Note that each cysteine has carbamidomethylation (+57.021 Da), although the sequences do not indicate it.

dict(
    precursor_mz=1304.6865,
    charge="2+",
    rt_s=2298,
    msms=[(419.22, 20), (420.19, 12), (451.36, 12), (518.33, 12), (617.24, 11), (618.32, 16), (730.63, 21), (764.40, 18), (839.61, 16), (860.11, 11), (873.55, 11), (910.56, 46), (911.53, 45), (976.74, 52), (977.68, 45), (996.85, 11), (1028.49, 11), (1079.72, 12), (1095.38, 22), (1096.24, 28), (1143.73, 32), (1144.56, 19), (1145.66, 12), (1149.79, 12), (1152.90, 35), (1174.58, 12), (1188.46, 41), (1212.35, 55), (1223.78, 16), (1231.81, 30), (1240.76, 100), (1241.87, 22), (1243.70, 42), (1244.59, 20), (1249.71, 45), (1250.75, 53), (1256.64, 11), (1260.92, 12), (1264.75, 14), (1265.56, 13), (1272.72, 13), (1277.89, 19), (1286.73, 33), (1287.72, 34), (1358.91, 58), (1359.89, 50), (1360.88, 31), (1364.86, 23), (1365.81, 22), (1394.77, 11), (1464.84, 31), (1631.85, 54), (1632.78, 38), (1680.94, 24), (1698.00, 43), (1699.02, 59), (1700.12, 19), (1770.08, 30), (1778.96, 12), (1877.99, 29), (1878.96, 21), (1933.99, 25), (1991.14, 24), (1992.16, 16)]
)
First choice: GKHKPQYAPHVDTGDFVIVVN(deam)ASK, tentative
Precursor neutral mass: 2607.358 Da
Assigned peaks: 618.32 [y6]; 977.68 [y9]; 1149.79 [y11]; 1250.75 [y12]; 1365.81 [y13]; 1464.84 [y14]; 1699.02 [y16]; 1770.08 [y17]; 1079.72 [y20++]; 1143.73 [y21++]; 1212.35 [y22++]; 451.36 [b4]; 839.61 [b7]; 910.56 [b8]; 1243.70 [b11]; 1358.91 [b12]; 730.63 [b13++]; 1631.85 [b15]; 1778.96 [b16]; 1877.99 [b17]; 1991.14 [b18]; 1095.38 [b20++]; 1152.90 [b21++]; 1188.46 [b22++]; 1231.81 [b23++]; 1680.94 [y16-H2O]; 1244.59 [b11 isotope]; 1359.89 [b12 isotope]; 1632.78 [b15 isotope]; 1700.12 [y16 isotope]; 1878.96 [b17 isotope]; 1992.16 [b18 isotope]

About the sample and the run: This sample is of Cutibacterium granulosum DSM 20700 origin. The proteins were cleaved with trypsin. The peptide ions were fragmented by CID; the mass spectrometer was Orbitrap Fusion Lumos. MS2 resolution: low (0.5 m/z tolerance).